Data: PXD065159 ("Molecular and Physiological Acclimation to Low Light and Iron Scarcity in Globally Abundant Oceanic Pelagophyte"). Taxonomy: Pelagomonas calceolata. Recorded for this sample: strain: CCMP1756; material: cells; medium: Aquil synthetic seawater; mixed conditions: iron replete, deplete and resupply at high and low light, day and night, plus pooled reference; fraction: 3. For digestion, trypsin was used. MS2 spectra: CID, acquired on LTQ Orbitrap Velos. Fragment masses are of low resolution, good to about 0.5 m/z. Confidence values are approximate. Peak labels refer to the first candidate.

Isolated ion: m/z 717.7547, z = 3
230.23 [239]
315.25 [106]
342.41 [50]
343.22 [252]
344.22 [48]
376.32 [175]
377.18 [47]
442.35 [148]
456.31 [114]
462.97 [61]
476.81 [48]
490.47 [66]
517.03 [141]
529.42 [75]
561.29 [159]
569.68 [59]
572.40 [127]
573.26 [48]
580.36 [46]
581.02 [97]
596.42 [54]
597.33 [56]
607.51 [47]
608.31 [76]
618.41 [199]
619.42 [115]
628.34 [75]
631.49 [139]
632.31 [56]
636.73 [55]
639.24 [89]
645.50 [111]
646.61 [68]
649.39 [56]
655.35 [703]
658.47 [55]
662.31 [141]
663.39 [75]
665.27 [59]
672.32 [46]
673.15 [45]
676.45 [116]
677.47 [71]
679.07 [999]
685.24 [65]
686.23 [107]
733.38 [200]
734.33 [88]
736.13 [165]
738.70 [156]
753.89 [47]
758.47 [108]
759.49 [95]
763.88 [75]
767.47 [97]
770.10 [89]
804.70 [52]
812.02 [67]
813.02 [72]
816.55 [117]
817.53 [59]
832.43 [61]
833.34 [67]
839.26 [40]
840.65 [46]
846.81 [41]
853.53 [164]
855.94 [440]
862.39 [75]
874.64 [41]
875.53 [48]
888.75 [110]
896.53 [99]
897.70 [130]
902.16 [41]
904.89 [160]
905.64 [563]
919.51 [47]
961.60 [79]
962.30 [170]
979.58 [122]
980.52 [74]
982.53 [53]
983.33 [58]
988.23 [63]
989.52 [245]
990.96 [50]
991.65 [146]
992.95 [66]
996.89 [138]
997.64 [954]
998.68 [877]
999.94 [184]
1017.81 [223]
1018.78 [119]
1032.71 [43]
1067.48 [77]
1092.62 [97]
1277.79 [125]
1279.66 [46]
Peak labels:
376.32	y1 +K[+229.1629]
561.29	y3 +NA
618.41	y4 +G
1032.71	y6 +GK[+229.1629]
517.03	y6^2+
581.02	y7^2+ +Q
645.50	y8^2+ +E
738.70	y9^2+ +W
812.02	y10^2+ +F
855.94	y11^2+ +S
904.89	y12^2+ +V
343.22	b1 +[+229.1629]-I
442.35	b2 +V
529.42	b3 +S
676.45	b4 +F
991.65	b6 +WE
767.47	b9^2+ +QGK[+229.1629]
888.75	b12^2+ +GNA
658.47	b4-H2O
758.47	b9-H2O^2+
315.25	a1
377.18	y1 isotope
Sequences that fit: {"[+229.1629]-IVSFWEQGK[+229.1629]GNAK[+229.1629]": "99%"}
Modified residues: a TMT 6/10/11-plex tag on the N-terminus, a TMT 6/10/11-plex tag on K9 and a TMT 6/10/11-plex tag on K13
Monoisotopic mass: 2150.2457 Da
Mass error: -1.6 ppm
Share of listed intensity explained: 22%
Bond coverage: 10 of 12
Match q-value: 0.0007
Order not fixed by the main ion series: G8-K9, N11-A12